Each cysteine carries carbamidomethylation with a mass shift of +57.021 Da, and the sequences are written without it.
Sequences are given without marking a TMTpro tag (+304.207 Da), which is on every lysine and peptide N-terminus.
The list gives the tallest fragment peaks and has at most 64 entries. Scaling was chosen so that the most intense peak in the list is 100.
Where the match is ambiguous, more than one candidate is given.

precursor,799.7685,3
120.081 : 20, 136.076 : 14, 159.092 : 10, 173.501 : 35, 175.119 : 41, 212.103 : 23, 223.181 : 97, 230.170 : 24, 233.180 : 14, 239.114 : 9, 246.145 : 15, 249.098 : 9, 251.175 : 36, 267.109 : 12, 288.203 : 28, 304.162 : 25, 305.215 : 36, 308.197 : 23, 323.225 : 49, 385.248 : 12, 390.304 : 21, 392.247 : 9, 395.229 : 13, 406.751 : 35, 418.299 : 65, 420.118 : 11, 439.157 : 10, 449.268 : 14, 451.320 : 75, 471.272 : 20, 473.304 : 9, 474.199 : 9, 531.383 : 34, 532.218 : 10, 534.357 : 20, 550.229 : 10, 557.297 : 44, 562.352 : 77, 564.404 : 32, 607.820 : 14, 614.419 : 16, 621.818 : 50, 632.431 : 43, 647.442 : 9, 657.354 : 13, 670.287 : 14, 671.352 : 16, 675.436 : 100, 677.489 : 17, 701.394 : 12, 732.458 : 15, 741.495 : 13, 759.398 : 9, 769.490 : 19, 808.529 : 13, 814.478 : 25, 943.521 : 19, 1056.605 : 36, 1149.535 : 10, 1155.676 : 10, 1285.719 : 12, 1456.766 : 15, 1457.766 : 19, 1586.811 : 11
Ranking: {"SGLLHEGDEVLEINGIEIR": "99%"}
Formula: C98[13C]7H174N26[15N]2O35 | Theoretical neutral mass: 2396.2872 Da | Cleavages seen: 14 of 18 | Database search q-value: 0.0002 | Protein: Protein PALS1 (Pals1, B4F7E7) | Location: 292-310 | Precursor neutral mass: 2396.284 Da | Residues the ladder does not order: G7-D8, N14-E17
Assignments: 175.119 y1 | 288.203 y2 | 305.215 whole tag | 392.247 b1 | 406.751 b5²⁺ | 439.157 internal HEGD | 449.268 b2 | 471.272 b6²⁺ | 534.357 a3 | 557.297 b8²⁺ | 562.352 b3 | 621.818 b9²⁺ | 647.442 a4 | 671.352 b10²⁺ | 675.436 b4 | 701.394 y6 | 814.478 y7 | 943.521 y8 | 1056.605 y9 | 1155.676 y10 | 1456.766 y13 | 1457.766 y13 isotope

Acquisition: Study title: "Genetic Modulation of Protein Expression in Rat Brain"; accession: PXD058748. The sample was prepared from Rattus norvegicus. Proteins were subjected to digestion with trypsin. Peptides were fragmented with HCD and the spectra were recorded on Orbitrap Fusion.